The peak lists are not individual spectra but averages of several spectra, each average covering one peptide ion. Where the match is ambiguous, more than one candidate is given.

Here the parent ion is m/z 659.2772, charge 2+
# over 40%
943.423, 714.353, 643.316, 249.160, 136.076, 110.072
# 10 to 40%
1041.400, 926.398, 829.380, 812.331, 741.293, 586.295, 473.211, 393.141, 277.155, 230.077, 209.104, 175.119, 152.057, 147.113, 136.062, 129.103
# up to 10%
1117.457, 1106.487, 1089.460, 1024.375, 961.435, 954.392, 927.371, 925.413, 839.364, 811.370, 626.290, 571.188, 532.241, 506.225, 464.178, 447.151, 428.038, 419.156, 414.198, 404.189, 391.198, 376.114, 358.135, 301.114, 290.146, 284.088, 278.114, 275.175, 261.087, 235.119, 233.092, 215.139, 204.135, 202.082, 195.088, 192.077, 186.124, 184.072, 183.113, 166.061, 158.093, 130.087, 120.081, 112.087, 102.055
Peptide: LYNDAGIS[Phospho]NDR 99%
Calculated monoisotopic mass: 1316.5398 Da
Matched intensity: 71%
Cleavages seen: 8 of 10
From protein: Transaldolase B (talB, P0A870)
Protein positions: 118-128
Order not shown by the fragments: L1-Y2, G6-I7
Marked peaks: immonium R-17 at 112.087, immonium Y at 136.076, y1-17 at 158.093, y1 at 175.119, internal-ND-28 at 202.082, internal-ND at 230.077, a2 at 249.160, b2 at 277.155, internal-YN at 278.114, y2 at 290.146, internal-NDA at 301.114, internal-NDAG at 358.135, b3 at 391.198, internal-YND at 393.141, y3 at 404.189, y8^2+ at 464.178, y4-98 at 473.211, b4 at 506.225, y4 at 571.188, y5-98 at 586.295, y6-98 at 643.316, y7-98 at 714.353, y6 at 741.293, y7 at 812.331, y8-98 at 829.380, y9-98 at 943.423, y9-17 at 1024.375, y9 at 1041.400, y10-98 at 1106.487

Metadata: The sample was obtained from Escherichia coli. The peptide ions were fragmented by HCD.